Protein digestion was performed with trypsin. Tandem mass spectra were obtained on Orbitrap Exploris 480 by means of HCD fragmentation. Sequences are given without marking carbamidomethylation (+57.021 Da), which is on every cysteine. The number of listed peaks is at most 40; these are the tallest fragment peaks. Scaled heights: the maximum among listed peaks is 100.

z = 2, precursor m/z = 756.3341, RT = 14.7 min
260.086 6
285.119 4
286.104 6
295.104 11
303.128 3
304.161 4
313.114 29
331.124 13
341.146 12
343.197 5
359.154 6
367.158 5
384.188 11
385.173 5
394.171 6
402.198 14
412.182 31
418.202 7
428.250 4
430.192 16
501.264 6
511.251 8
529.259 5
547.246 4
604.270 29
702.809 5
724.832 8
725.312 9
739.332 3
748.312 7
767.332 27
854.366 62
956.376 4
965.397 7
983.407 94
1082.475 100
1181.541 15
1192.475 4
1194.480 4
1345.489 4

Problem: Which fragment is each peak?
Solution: 1082.475 y9, 983.407 y8, 854.366 y7, 412.182 b5-18, 604.270 y5, 313.114 b4-18, 767.332 y6, 430.192 b5, 1181.541 y10, 402.198 a5, 331.124 b4, 511.251 b6-18, 965.397 y8-18, 418.202 y3, 260.086 internal-DGS, 359.154 internal-DGSV, 501.264 a6, 343.197 internal-GSVV, 529.259 b6, 304.161 y2, 547.246 y4, 303.128 a4

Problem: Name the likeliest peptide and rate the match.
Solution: ADGSVVESYGENER
Estimated confidence: 99%

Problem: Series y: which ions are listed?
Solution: y2, y3, y4, y5, y6, y7, y8, y9 and y10.

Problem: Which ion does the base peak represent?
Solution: m/z 1082.475 is due to y9, that is, the last 9 residues (VESYGENER), charge 1+.

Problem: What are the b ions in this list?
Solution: b4, b5 and b6.